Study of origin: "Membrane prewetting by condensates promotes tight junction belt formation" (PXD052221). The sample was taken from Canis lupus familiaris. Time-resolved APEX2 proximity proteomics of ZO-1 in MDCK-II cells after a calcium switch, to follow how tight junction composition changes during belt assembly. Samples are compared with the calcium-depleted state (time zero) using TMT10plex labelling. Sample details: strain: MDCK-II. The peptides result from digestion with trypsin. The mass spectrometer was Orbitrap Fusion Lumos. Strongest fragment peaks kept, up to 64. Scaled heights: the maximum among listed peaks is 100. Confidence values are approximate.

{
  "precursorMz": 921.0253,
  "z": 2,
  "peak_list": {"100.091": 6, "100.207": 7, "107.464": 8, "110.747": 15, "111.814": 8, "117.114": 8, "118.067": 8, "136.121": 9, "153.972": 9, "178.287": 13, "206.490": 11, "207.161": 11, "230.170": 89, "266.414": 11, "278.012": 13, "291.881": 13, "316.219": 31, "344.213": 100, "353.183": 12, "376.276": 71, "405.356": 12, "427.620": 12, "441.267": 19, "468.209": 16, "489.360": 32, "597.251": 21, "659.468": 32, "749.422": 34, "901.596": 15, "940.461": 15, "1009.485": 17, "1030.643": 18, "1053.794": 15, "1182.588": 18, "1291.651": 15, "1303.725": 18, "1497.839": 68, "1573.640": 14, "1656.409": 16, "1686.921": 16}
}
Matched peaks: [(230.170, "whole tag"), (316.219, "a1"), (344.213, "b1"), (353.183, "internal PPSA"), (376.276, "y1"), (441.267, "b2"), (468.209, "internal PPSAD"), (489.360, "y2"), (597.251, "internal PPSADE"), (659.468, "y4"), (749.422, "y12++"), (901.596, "y6"), (940.461, "b7"), (1030.643, "y7"), (1182.588, "b9"), (1303.725, "y10"), (1497.839, "y12")]
Candidate peptides: {"(+229.16)-NPPSADELEGIIK(+229.16)": "99%"}
Monoisotopic mass: 1840.0348 Da | Cleavages seen: 8 of 12 | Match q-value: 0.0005 | From protein: Conserved oligomeric Golgi complex subunit 5 (COG5, A0A8C0P1H8) | Precursor neutral mass: 1840.036 Da